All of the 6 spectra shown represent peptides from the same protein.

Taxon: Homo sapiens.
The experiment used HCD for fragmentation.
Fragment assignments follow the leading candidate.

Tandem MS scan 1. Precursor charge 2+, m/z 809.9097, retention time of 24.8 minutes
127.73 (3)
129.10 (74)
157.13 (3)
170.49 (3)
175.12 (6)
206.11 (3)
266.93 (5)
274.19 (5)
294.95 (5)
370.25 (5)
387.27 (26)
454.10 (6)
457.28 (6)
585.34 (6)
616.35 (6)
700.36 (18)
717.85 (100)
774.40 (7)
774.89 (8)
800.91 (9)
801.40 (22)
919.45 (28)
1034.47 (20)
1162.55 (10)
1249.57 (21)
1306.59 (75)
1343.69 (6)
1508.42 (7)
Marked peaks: y13²⁺ = 717.85 | y12 = 1306.59 | y8 = 919.45 | y3 = 387.27 | parent-NH3²⁺ = 801.40 | y11 = 1249.57 | y9 = 1034.47 | b7 = 700.36 | y10 = 1162.55 | parent-H2O²⁺ = 800.91 | y14²⁺ M+1 = 774.89 | y14²⁺ = 774.40 | b5 = 457.28 | y5 = 616.35 | y1 = 175.12 | b6 = 585.34 | y2 = 274.19 | b4 = 370.25 | a2 = 157.13
Sequence: ALKGSQDSSENDLVR 0.99

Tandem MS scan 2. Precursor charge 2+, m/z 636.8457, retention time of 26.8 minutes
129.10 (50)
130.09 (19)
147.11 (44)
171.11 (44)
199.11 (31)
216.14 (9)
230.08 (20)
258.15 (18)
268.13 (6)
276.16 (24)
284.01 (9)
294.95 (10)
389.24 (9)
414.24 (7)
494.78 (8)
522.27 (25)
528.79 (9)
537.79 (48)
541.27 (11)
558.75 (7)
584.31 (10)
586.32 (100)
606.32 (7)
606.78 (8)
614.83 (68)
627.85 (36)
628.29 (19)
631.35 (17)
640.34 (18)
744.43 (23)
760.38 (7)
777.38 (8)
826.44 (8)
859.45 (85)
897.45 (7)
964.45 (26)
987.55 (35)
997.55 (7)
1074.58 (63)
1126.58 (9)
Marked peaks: y10²⁺ = 586.32 | y7 = 859.45 | y9 = 1074.58 | y1-H2O = 129.10 | y9²⁺ = 537.79 | y1 = 147.11 | a2 = 171.11 | y8 = 987.55 | b2 = 199.11 | y2 = 276.16 | y6 = 744.43 | y1-NH3 = 130.09 | a3 = 258.15 | y5 = 631.35 | b10 = 1126.58 | y9-H2O²⁺ = 528.79 | int SK = 216.14 | y3 = 389.24 | b9 = 997.55 | b4 = 414.24 | b3-H2O = 268.13
Sequence: TPSKDINQLQ[+0.9840]K 0.99

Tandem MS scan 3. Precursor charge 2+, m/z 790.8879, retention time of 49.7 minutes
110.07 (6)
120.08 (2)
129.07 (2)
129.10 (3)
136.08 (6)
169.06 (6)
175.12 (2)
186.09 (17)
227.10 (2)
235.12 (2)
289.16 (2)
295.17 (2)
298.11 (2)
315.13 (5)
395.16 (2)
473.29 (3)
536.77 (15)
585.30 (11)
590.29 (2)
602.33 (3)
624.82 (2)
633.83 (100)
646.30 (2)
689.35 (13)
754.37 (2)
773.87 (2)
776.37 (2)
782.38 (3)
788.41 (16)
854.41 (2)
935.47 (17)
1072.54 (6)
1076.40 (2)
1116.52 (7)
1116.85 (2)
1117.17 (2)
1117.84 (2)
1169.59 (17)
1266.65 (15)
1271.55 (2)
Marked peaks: y11²⁺ = 633.83 | y10 = 1169.59 | y8 = 935.47 | b2 = 186.09 | y7 = 788.41 | y11 = 1266.65 | y9²⁺ = 536.77 | y12-H2O²⁺ = 689.35 | y10²⁺ = 585.30 | imm H = 110.07 | y9 = 1072.54 | b2-NH3 = 169.06 | b3 = 315.13 | y6 = 602.33 | parent-NH3²⁺ = 782.38 | y5 = 473.29 | int PH = 235.12 | y3 = 289.16 | b3-NH3 = 298.11 | y1 = 175.12 | b6 = 646.30 | int EP = 227.10 | y11-H2O²⁺ = 624.82 | imm F = 120.08 | b4-NH3 = 395.16
Sequence: GQEPPHFWEALGGR 0.99

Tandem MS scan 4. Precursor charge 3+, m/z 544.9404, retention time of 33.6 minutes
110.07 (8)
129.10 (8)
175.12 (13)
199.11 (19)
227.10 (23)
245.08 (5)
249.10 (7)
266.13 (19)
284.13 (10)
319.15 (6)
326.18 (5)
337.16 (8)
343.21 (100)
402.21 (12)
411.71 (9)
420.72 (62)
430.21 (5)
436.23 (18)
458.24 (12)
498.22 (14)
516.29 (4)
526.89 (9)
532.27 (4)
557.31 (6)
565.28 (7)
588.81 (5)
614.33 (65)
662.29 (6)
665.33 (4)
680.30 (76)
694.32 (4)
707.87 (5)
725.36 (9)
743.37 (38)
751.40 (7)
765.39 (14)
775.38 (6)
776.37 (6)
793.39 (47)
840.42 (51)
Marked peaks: y3 = 343.21 | b6 = 680.30 | y6 = 614.33 | y8²⁺ = 420.72 | y8 = 840.42 | b7 = 793.39 | y7 = 743.37 | int PE = 227.10 | int PE-CO = 199.11 | b2 = 266.13 | b4 = 436.23 | int PEGVD = 498.22 | a7 = 765.39 | y1 = 175.12 | y4 = 458.24 | int PEG = 284.13 | y7-H2O = 725.36 | y8-H2O²⁺ = 411.71 | b3 = 337.16 | imm H = 110.07 | b5 = 565.28 | b2-NH3 = 249.10 | b7-H2O = 775.38 | b3-H2O = 319.15 | b6-H2O = 662.29 | y5 = 557.31 | int ED = 245.08 | y3-NH3 = 326.18
Sequence: HQAVEDLPEGVDPAR 0.99

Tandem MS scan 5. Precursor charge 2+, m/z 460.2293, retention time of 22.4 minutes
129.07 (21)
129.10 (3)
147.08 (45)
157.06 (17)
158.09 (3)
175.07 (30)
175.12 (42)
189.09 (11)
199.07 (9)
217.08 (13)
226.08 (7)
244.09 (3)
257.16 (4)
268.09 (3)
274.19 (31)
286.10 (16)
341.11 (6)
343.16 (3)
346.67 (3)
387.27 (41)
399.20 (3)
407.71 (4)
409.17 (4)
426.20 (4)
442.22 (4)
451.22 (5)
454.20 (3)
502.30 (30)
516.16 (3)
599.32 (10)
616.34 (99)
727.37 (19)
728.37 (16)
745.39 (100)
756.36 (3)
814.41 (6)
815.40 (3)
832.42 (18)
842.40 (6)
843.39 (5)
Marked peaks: y6 = 745.39 | y5 = 616.34 | a2 = 147.08 | y1 = 175.12 | y3 = 387.27 | y2 = 274.19 | b2 = 175.07 | y4 = 502.30 | y6-H2O = 727.37 | y7 = 832.42 | b2-H2O = 157.06 | y6-NH3 = 728.37 | b3-H2O = 286.10 | int SE = 217.08 | int SE-CO = 189.09 | y5-NH3 = 599.32 | int SE-H2O = 199.07 | int EN-H2O = 226.08 | y7-H2O = 814.41 | parent-H2O²⁺ = 451.22 | y2-NH3 = 257.16 | y7-H2O²⁺ = 407.71 | int NDL = 343.16 | int EN = 244.09 | y1-NH3 = 158.09 | b5-NH3 = 516.16
Sequence: SSENDLVR 0.99

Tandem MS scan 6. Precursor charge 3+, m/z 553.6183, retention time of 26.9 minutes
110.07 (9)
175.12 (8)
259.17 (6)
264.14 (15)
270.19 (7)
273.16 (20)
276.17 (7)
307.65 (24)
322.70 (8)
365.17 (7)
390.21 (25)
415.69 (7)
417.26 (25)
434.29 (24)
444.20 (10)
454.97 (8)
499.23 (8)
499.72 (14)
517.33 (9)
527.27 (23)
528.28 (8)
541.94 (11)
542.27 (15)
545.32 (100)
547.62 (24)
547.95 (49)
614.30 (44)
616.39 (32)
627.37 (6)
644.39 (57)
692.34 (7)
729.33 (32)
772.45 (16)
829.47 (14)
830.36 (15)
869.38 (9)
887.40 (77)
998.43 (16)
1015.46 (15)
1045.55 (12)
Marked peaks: b4 = 545.32 | y8 = 887.40 | b5 = 644.39 | parent-NH3³⁺ = 547.95 | y5 = 614.30 | y6 = 729.33 | a5 = 616.39 | b3 = 417.26 | y3 = 390.21 | y5²⁺ = 307.65 | parent-H2O³⁺ = 547.62 | y4 = 527.27 | b4²⁺ = 273.16 | y9-NH3 = 998.43 | b6 = 772.45 | y4²⁺ = 264.14 | y9 = 1015.46 | b7 = 829.47 | y9-NH3²⁺ = 499.72 | b9 = 1045.55 | y8²⁺ = 444.20 | y8-H2O = 869.38 | imm H = 110.07 | a4 = 517.33 | y1 = 175.12 | y9-H2O²⁺ = 499.23 | b5²⁺ = 322.70 | y6²⁺ = 365.17 | b2 = 270.19 | y2 = 276.17 | y7²⁺ = 415.69 | b12²⁺ = 692.34 | b5-NH3 = 627.37
Sequence: RLFQVQGTDSHNTR 0.99

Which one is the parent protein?
Villin-like protein (VILL, O15195).

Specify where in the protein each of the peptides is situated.
TPSKDINQLQK (238-248), RLFQVQGTDSHNTR (509-522), GQEPPHFWEALGGR (581-594), ALKGSQDSSENDLVR (758-772), SSENDLVR (765-772), HQAVEDLPEGVDPAR (803-817).

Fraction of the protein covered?
8% coverage, from 69 of 856 residues.